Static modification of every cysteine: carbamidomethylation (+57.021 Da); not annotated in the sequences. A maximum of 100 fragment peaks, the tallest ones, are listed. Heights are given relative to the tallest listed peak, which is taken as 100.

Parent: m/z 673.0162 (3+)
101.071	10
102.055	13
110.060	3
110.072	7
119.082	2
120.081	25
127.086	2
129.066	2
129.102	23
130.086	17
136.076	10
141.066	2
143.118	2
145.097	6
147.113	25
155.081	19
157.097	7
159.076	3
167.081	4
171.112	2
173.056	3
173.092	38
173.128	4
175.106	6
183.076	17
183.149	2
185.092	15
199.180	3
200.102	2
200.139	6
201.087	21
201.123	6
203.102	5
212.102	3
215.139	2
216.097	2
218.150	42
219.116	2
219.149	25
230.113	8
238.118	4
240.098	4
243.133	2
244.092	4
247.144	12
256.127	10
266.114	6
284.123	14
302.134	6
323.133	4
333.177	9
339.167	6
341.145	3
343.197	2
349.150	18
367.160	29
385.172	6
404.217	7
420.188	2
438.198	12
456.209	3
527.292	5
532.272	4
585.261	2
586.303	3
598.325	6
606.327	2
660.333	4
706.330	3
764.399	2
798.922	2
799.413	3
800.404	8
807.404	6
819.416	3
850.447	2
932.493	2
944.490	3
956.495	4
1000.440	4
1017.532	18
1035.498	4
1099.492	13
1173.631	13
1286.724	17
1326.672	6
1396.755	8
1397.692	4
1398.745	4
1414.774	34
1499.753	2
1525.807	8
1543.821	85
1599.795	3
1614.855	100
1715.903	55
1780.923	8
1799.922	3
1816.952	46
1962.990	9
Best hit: EATTAEQLRPLFQQADAK
Reliability: firm, 99%
Modifications: none
Calculated mass: 2016.0276 Da
Mass error: -0.4 ppm
Explained intensity: 68%
Protein: Betaine--homocysteine S-methyltransferase 1 (bhmt, Q32LQ4)
Residues: 382-399
Precursor neutral mass: 2016.027 Da
Assignments:
- immonium Q, 101.07
- a1, 102.06
- immonium F, 120.08
- y1-H2O, 129.10
- y1-NH3, 130.09
- y1, 147.11
- a2, 173.09
- int TT-CO, 175.11
- b2-H2O, 183.08
- int TT-H2O, 185.09
- int QA, 200.10
- y2-H2O, 200.14
- b2, 201.09
- y2-NH3, 201.12
- int TT, 203.10
- y2, 218.15
- b3-H2O, 284.12
- b3, 302.13
- y3, 333.18
- b4-H2O, 385.17
- y4, 404.22
- b5-H2O, 456.21
- int EQLR, 527.29
- y5, 532.27
- y6, 660.33
- y14-H2O^2+, 798.92
- y14-NH3^2+, 799.41
- y7, 807.40
- y17^2+, 944.49
- y9, 1017.53
- y10, 1173.63
- y11, 1286.72
- y12-H2O, 1396.76
- y12, 1414.77
- y13-H2O, 1525.81
- y13, 1543.82
- y14, 1614.86
- y15, 1715.90
- y16, 1816.95

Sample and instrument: Sample from Danio rerio. Experimental condition: material: larval heads. Proteolysis was carried out with trypsin. Acquisition instrument: Q Exactive. Multiply charged fragments may be listed at their singly charged m/z, since the data were charge-deconvoluted.